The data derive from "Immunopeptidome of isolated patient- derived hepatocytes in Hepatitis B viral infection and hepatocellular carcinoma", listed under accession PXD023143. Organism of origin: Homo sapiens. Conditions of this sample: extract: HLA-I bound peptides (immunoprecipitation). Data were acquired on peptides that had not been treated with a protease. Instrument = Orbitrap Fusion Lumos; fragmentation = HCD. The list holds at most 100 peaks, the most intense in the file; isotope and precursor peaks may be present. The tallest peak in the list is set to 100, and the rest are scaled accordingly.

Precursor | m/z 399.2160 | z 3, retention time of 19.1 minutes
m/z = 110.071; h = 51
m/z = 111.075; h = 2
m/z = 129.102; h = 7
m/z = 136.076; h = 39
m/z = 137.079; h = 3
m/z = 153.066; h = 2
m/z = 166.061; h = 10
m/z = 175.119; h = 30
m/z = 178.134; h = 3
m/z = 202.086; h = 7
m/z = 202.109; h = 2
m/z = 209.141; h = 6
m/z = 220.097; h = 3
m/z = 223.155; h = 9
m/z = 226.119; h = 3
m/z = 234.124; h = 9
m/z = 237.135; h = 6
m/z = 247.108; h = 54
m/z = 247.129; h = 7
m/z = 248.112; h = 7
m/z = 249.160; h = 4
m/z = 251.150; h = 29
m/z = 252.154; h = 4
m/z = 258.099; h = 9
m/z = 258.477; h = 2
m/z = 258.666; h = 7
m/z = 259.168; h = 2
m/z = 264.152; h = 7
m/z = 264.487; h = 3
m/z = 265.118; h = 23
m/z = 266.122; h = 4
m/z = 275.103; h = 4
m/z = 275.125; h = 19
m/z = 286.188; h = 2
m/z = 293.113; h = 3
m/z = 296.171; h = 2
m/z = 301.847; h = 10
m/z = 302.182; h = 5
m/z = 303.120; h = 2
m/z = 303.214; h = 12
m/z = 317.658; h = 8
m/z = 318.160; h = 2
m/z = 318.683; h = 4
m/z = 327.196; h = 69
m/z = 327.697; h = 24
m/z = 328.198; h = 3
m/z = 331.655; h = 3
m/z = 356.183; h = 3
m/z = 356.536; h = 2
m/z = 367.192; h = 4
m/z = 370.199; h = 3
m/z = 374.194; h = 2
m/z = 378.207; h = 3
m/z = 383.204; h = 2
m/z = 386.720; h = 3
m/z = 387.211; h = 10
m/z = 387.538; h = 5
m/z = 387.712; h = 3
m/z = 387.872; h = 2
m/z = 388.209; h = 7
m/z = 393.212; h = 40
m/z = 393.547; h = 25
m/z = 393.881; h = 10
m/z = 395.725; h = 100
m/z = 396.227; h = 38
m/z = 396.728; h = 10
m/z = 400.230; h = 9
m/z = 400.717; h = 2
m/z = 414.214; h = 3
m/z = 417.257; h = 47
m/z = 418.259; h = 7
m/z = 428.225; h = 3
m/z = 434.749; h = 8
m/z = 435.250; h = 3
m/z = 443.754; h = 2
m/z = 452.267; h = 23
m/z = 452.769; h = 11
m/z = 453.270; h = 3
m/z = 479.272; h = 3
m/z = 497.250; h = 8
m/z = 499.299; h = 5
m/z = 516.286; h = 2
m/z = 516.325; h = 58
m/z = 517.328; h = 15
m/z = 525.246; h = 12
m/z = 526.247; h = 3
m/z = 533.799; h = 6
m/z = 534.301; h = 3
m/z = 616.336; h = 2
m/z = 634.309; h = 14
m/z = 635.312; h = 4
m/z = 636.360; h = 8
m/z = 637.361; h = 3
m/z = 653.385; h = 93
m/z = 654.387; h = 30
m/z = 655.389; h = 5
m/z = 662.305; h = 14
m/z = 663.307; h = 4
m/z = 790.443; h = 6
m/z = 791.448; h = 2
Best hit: EYLHHVNKR
Conf.: high
Other candidates: -
Formula: C53H82N18O14 | Calculated monoisotopic mass: 1194.6258 Da | Precursor error: +0.3 ppm | Explained intensity: 82% | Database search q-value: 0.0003 | Source protein: Cullin-4B (CUL4B, Q13620) | Protein positions: 412-420 | Taxon: Homo sapiens | Measured neutral mass: 1194.626 Da | Order not fixed by the main ion series: none
Peak annotations: 110.071 [imm H] | 111.075 [imm H iso1] | 136.076 [imm Y] | 137.079 [imm Y iso1] | 175.119 [y1] | 209.141 [internal HV-CO] | 223.155 [internal LH-CO] | 237.135 [internal HV] | 247.129 [internal HH-CO] | 251.150 [internal LH] | 252.154 [internal LH iso1] | 258.666 [y4++] | 259.168 [y4++ iso1] | 264.152 [y6+++] | 264.487 [y6+++ iso1] | 265.118 [a2] | 266.122 [a2 iso1] | 275.103 [b2-H2O] | 275.125 [internal HH] | 286.188 [y2-NH3] | 293.113 [b2] | 301.847 [y7+++] | 302.182 [y7+++ iso1] | 303.214 [y2] | 318.683 [y5-NH3++] | 327.196 [y5++] | 327.697 [y5++ iso1] | 328.198 [y5++ iso2] | 331.655 [b5-H2O++] | 374.194 [internal HHV] | 387.211 [y6-NH3++] | 387.712 [y6-NH3++ iso1] | 388.209 [internal LHH] | 393.212 [p-H2O+++] | 393.547 [p-H2O+++ iso1] | 393.881 [p-H2O+++ iso2] | 395.725 [y6++] | 396.227 [y6++ iso1] | 396.728 [y6++ iso2] | 414.214 [internal YLH] | 417.257 [y3] | 418.259 [y3 iso1] | 443.754 [y7-NH3++] | 452.267 [y7++] | 452.769 [y7++ iso1] | 453.270 [y7++ iso2] | 479.272 [internal HVNK] | 499.299 [y4-NH3] | 516.325 [y4] | 517.328 [y4 iso1] | 525.246 [b4-H2O] | 526.247 [b4-H2O iso1] | 533.799 [y8++] | 534.301 [y8++ iso1] | 636.360 [y5-NH3] | 637.361 [y5-NH3 iso1] | 653.385 [y5] | 654.387 [y5 iso1] | 655.389 [y5 iso2] | 662.305 [b5-H2O] | 663.307 [b5-H2O iso1] | 790.443 [y6] | 791.448 [y6 iso1]